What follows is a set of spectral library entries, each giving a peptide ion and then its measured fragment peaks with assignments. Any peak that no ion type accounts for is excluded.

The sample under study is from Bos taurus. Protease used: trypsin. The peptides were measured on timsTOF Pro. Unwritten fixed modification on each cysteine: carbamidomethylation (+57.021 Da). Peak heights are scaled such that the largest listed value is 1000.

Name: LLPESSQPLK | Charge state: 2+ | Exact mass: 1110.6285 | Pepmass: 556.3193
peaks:
227.18 | 38 "b2"
357.25 | 71 "y3"
529.22 | 201 "internal-PESSQ"
572.34 | 25 "y5"
626.27 | 95 "internal-PESSQP"
642.34 | 25 "y6-NH3"
659.37 | 340 "y6"
770.39 | 33 "y7-H2O"
788.41 | 356 "y7"
885.46 | 1000 "y8"
P(correct): 99%

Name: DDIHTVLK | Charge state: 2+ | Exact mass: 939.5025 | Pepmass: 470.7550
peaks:
260.20 | 116 "y2"
326.14 | 79 "b3-H2O"
355.73 | 292 "y6²⁺"
413.24 | 93 "y7²⁺"
451.27 | 359 "internal-IHTV"
453.21 | 93 "a4"
460.31 | 381 "y4"
481.20 | 586 "b4"
564.24 | 244 "b5-H2O"
579.36 | 199 "y5-H2O"
582.25 | 535 "b5"
597.37 | 553 "y5"
663.30 | 1000 "b6-H2O"
681.31 | 254 "b6"
693.44 | 165 "y6-NH3"
710.46 | 135 "y6"
P(correct): 99%

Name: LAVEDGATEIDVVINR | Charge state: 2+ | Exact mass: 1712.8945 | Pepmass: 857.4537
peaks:
289.16 | 687 "y2"
413.24 | 591 "b4"
415.18 | 309 "internal-AVED"
501.31 | 1000 "y4"
528.27 | 627 "b5"
585.28 | 341 "b6"
600.38 | 751 "y5"
715.40 | 341 "y6"
715.86 | 522 "y13²⁺"
757.37 | 651 "b8"
765.39 | 374 "y14²⁺"
828.49 | 422 "y7"
848.96 | 341 "precursor-NH3²⁺"
957.53 | 486 "y8"
1058.57 | 402 "y9"
1096.51 | 370 "b11-H2O"
1114.51 | 382 "b11"
1213.58 | 366 "b12"
P(correct): 99%